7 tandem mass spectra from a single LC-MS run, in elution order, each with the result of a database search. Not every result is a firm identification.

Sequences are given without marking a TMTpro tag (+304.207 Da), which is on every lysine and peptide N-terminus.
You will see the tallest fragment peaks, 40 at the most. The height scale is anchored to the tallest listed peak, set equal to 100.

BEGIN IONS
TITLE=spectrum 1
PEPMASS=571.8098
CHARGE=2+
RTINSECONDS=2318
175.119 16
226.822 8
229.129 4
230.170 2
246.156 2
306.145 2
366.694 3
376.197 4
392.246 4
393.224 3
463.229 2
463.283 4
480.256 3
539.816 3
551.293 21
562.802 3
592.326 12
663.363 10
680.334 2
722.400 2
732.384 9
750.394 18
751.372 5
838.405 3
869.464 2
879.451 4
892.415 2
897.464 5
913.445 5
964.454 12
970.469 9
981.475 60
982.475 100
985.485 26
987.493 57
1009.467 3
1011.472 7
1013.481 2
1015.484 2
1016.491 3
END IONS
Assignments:
175.119 → y1
229.129 → y2-NH3
246.156 → y2
306.145 → internal ASF
392.246 → b1
393.224 → y3
463.229 → y4-NH3
463.283 → b2
480.256 → y4
551.293 → y5
562.802 → precursor-H2O++
592.326 → b3
663.363 → b4
680.334 → y6
722.400 → a5
732.384 → b5-H2O
750.394 → b5
751.372 → y7
869.464 → a6
879.451 → b6-H2O
897.464 → b6
Top hit: SAEASFAR [near certain, 99%]

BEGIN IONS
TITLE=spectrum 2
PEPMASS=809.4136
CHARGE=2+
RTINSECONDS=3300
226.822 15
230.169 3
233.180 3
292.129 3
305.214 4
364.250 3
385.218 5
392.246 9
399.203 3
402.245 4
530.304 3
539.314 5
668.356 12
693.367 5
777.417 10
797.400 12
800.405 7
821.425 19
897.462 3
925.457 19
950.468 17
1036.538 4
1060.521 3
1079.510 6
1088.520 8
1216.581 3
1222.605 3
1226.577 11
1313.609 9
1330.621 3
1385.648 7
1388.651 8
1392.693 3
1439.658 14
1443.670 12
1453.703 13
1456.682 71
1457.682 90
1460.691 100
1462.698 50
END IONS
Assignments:
305.214 → intact tag
364.250 → a1
385.218 → y3-NH3
392.246 → b1
402.245 → y3
530.304 → y4
539.314 → b2
668.356 → b3
693.367 → y5
797.400 → b4
800.405 → precursor-H2O++
821.425 → y6
897.462 → a5
925.457 → b5
950.468 → y7
1060.521 → a6
1079.510 → y8
1088.520 → b6
1216.581 → b7
1226.577 → y9
1330.621 → b8
Top hit: SFEEQYQNLR [near certain, 99%]

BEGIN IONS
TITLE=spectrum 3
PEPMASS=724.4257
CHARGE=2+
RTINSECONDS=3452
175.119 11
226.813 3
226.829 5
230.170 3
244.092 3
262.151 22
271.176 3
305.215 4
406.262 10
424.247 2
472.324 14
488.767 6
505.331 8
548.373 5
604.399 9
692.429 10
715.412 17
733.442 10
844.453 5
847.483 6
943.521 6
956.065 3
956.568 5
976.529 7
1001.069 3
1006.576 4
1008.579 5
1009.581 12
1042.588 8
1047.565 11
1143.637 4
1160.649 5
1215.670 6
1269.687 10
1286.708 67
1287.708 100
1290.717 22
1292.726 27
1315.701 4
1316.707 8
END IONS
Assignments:
175.119 → y1
271.176 → y2-NH3
305.215 → intact tag
406.262 → b1
472.324 → y4
505.331 → b2
604.399 → b3
715.412 → y6
733.442 → b4
844.453 → y7
847.483 → b5
943.521 → y8
976.529 → b6
1042.588 → y9
1047.565 → b7
1160.649 → b8
Top hit: TVVENEALIR [near certain, 99%]

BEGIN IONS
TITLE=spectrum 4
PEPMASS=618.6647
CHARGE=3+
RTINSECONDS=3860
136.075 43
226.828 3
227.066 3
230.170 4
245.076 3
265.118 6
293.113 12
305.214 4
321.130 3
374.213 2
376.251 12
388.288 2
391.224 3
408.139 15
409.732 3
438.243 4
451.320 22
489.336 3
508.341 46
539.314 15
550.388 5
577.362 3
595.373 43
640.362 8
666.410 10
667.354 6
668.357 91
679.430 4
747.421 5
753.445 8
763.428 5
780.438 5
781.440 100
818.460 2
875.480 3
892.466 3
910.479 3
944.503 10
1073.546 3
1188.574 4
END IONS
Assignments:
136.075 → imm. Y
227.066 → internal ED-H2O
245.076 → internal ED
265.118 → internal YE-CO
293.113 → internal YE
305.214 → intact tag
376.251 → b1
391.224 → y5++
408.139 → internal YED
451.320 → y1
508.341 → y2
539.314 → b2
577.362 → y3-H2O
595.373 → y3
640.362 → a3
666.410 → y4
668.357 → b3
753.445 → a4
763.428 → b4-H2O
781.440 → b4
892.466 → y6-H2O
910.479 → y6
944.503 → b5
1073.546 → b6
1188.574 → b7
Top hit: AYEIYEDASGK [near certain, 99%]
Likely also present: ALEEAGAEVEVK [z=3] - b2 489.336, y2 550.388, y3 679.430, b4 747.421, b5 818.460, b6 875.480

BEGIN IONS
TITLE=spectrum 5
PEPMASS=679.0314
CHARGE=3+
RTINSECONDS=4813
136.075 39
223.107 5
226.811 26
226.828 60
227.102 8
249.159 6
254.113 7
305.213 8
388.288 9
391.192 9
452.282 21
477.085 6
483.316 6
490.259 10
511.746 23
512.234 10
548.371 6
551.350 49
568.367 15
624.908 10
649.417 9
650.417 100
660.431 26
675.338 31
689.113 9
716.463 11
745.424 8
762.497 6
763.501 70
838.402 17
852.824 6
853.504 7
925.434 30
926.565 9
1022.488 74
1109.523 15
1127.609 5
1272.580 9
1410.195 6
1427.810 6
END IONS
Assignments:
136.075 → imm. Y
305.213 → intact tag
391.192 → y3
452.282 → b1
490.259 → y4
511.746 → y9++
551.350 → b2
650.417 → b3
675.338 → y6
763.501 → b4
838.402 → y7
925.434 → y8
926.565 → b5
1022.488 → y9
1109.523 → y10
1272.580 → y11
Top hit: FVVLYSPSYGQVSER [near certain, 99%]

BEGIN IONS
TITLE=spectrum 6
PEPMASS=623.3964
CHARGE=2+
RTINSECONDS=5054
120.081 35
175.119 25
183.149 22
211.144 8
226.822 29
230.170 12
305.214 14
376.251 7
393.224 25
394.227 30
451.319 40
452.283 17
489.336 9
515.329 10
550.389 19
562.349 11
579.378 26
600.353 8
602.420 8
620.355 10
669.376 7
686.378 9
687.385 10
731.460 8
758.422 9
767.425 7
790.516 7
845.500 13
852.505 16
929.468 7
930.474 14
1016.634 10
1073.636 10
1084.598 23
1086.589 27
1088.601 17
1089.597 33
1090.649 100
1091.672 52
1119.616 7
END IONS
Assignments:
175.119 → y1
305.214 → intact tag
376.251 → b1
489.336 → b2
515.329 → y4
602.420 → b3
731.460 → b4
845.500 → b5
Top hit: AIIENLLR [toss-up, 45%]; or AILENILR [toss-up, 45%]
Leucine and isoleucine cannot be told apart here.

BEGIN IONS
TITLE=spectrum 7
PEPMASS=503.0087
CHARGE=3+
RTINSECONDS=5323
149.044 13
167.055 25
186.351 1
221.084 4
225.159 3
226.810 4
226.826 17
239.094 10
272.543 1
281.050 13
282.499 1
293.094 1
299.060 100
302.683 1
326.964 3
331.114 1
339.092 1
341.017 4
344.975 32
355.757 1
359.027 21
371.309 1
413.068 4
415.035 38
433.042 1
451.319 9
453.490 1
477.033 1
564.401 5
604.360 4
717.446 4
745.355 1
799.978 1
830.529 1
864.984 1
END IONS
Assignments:
451.319 → y1
564.401 → y2
604.360 → b3
717.446 → b4
830.529 → b5
Top hit: EVALLLLK [very likely, 90%]

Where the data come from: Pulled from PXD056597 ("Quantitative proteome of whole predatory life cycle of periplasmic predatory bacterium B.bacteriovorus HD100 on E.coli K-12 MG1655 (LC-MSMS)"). Sample species: Bdellovibrio bacteriovorus HD100. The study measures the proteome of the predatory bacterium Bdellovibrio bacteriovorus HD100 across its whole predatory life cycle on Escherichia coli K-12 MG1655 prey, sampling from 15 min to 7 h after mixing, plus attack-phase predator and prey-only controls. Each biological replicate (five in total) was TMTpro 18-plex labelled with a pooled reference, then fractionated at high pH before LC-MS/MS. Experimental condition: strain: HD100 and K-12 MG1655; material: cell pellet; genotype: wild type; medium: Ca/HEPES buffer. Proteolysis was carried out with trypsin. The peptides were measured on Orbitrap Fusion Lumos.